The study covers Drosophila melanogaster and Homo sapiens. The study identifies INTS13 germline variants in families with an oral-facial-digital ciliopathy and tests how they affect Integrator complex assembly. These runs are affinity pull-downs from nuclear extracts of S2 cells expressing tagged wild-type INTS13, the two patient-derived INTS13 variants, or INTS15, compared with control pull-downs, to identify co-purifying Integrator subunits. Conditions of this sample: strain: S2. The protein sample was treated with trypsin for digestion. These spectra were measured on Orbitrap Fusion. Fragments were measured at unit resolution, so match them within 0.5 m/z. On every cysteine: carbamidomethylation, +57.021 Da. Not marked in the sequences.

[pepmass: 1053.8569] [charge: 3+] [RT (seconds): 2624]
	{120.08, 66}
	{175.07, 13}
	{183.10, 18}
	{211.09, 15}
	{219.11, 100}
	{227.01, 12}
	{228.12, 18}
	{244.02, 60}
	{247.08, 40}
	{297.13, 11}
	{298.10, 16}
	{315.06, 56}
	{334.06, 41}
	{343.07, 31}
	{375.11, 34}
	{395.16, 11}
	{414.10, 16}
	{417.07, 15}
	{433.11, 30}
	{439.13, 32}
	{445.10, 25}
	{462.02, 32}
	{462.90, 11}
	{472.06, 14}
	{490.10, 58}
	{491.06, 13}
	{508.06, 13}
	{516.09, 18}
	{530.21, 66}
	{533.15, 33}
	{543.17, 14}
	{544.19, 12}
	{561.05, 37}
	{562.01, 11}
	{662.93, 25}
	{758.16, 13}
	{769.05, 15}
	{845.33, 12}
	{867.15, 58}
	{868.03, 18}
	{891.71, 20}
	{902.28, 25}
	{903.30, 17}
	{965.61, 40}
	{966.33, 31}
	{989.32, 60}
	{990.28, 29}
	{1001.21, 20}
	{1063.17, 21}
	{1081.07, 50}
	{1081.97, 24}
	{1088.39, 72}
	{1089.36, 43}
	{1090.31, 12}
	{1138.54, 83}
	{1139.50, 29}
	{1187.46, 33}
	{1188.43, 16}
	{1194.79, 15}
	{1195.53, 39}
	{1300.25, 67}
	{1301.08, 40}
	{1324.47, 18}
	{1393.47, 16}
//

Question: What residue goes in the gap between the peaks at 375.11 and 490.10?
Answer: The observed gap, 114.99, agrees with the residue mass of aspartate (D), 115.03.

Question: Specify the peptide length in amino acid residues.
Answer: Length: 28 residues.

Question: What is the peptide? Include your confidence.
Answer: FVQDAPLLDCAFMDIVHVVSGSLDNQLR (high)

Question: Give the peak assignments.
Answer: a(2)+ (219.11); y(20)++ (1138.54); y(10)+ (1088.39); y(23)++ (1300.25); Imm-F (120.08); y(4)+ (530.21); y(9)+ (989.32); y(23)+++ (867.15); b(4)+ (490.10); y(19)++ (1081.07); y(10)+ isotope (1089.36); b(2)+ (247.08); y(17)++ (965.61); y(21)++ (1195.53); b(5)+ (561.05); b(3)+ (375.11); y(11)+ (1187.46); y(9)+ isotope (990.28); y(8)+ (902.28); y(12)++ (662.93); y(16)++ (891.71); y(18)++ (1001.21); y(12)+ (1324.47); y(8)+ isotope (903.30); y(11)+ isotope (1188.43); y(25)++ (1393.47); y(14)++ (769.05); b(5)-H2O+ (543.17); b(4)-H2O+ (472.06); y(6)+ (758.16); b(4)+ isotope (491.06); y(1)+ (175.07); y(7)+ (845.33); b(5)+ isotope (562.01)